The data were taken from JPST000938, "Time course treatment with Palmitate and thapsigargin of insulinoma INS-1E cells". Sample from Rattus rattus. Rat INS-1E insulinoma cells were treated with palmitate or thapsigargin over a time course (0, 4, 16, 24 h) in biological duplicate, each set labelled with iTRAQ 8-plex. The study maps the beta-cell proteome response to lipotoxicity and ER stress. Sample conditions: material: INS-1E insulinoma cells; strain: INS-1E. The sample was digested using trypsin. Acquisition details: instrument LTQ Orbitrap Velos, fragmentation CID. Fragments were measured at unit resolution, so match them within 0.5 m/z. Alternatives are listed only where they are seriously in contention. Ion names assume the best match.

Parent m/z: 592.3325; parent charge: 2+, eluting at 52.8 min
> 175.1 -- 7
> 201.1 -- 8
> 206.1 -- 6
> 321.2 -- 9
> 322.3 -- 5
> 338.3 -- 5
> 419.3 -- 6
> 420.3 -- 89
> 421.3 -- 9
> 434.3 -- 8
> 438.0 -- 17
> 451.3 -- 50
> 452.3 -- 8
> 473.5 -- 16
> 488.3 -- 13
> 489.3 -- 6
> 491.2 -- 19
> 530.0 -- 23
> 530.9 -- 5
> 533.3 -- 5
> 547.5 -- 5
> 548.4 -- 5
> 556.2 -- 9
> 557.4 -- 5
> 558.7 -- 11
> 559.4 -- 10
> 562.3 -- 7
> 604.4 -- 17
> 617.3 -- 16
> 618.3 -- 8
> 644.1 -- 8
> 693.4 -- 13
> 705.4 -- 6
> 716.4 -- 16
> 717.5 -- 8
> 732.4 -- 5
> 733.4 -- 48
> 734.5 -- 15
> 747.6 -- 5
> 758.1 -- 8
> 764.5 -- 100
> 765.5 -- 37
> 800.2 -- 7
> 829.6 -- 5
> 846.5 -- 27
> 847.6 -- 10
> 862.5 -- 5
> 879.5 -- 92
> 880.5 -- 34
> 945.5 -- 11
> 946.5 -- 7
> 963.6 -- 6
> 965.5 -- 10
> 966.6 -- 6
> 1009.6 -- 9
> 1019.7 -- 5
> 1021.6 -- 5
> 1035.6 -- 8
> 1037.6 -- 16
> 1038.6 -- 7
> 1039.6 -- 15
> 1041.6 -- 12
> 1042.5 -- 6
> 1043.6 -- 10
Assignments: 175.1 [y1+] | 338.3 [y2+] | 451.3 [y3+] | 693.4 [y5+] | 764.5 [y6+] | 420.3 [b1+] | 491.2 [b2+] | 604.4 [b3+] | 733.4 [b4+] | 846.5 [b5+] | 1009.6 [b6+] | 321.2 [y2-NH3+] | 434.3 [y3-NH3+] | 562.3 [y4-H2O+] | 705.4 [a4+] | 421.3 [b1+ 13C] | 452.3 [y3+ 13C] | 734.5 [b4+ 13C] | 765.5 [y6+ 13C] | 847.6 [b5+ 13C]
Likeliest peptide: (+304.21)-DAIELYR
Conf.: 80%
Alternative assignments: (+304.21)-DALELYR (prob. 20%)
Mass alone cannot separate the I and L versions.